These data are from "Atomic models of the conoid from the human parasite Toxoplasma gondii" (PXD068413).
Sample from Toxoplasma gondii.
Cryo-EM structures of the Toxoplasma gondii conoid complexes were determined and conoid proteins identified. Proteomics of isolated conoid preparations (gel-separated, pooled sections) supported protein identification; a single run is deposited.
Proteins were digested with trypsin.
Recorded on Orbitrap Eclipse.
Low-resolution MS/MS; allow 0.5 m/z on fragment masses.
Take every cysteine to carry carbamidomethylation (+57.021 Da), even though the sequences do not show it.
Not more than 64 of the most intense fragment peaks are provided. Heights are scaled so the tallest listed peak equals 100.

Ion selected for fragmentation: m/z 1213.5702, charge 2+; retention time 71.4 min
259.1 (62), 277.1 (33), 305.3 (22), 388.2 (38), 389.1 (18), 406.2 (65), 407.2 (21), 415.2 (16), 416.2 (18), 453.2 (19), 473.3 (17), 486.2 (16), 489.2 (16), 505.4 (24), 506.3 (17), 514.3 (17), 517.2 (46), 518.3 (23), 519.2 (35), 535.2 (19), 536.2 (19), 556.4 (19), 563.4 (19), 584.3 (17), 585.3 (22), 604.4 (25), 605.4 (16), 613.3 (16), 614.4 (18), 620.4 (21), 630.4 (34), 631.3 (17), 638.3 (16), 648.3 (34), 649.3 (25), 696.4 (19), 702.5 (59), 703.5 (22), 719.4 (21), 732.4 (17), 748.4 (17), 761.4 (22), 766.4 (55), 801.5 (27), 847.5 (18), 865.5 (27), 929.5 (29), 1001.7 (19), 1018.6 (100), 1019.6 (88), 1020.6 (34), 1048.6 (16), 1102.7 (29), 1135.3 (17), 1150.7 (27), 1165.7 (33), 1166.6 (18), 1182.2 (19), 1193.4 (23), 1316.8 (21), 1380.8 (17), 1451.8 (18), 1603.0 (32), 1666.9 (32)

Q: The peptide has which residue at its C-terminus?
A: Lysine (K)

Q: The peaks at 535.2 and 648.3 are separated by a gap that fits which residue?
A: The difference is 113.1, which corresponds to leucine or isoleucine (L/I), residue mass 113.1.

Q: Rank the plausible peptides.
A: EM[+15.9949]EELISQATLM[+15.9949]PSDDVVTSAK
Certainty: almost certain, 99%

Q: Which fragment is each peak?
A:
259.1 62 b2-H2O+
277.1 33 b2+
305.3 22 y3+
388.2 38 b3-H2O+
389.1 18 unassigned
406.2 65 b3+ or y4+
407.2 21 unassigned
415.2 16 unassigned
416.2 18 unassigned
453.2 19 unassigned
473.3 17 unassigned
486.2 16 unassigned
489.2 16 unassigned
505.4 24 y5+
506.3 17 unassigned
514.3 17 unassigned
517.2 46 b4-H2O+
518.3 23 unassigned
519.2 35 unassigned
535.2 19 b4+
536.2 19 unassigned
556.4 19 unassigned
563.4 19 unassigned
584.3 17 unassigned
585.3 22 unassigned
604.4 25 y6+
605.4 16 unassigned
613.3 16 unassigned
614.4 18 unassigned
620.4 21 a5+
630.4 34 b5-H2O+
631.3 17 b5-H2O+ isotope
638.3 16 unassigned
648.3 34 b5+
649.3 25 unassigned
696.4 19 unassigned
702.5 59 y7-NH3+
703.5 22 y7-NH3+ isotope
719.4 21 y7+
732.4 17 unassigned
748.4 17 unassigned
761.4 22 b6+
766.4 55 unassigned
801.5 27 unassigned
847.5 18 unassigned
865.5 27 unassigned
929.5 29 unassigned
1001.7 19 unassigned
1018.6 100 y10+
1019.6 88 unassigned
1020.6 34 unassigned
1048.6 16 unassigned
1102.7 29 unassigned
1135.3 17 unassigned
1150.7 27 unassigned
1165.7 33 y11+
1166.6 18 y11+ isotope
1182.2 19 unassigned
1193.4 23 unassigned
1316.8 21 unassigned
1380.8 17 unassigned
1451.8 18 unassigned
1603.0 32 unassigned
1666.9 32 unassigned

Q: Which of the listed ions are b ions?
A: b2, b4, b5 and b6.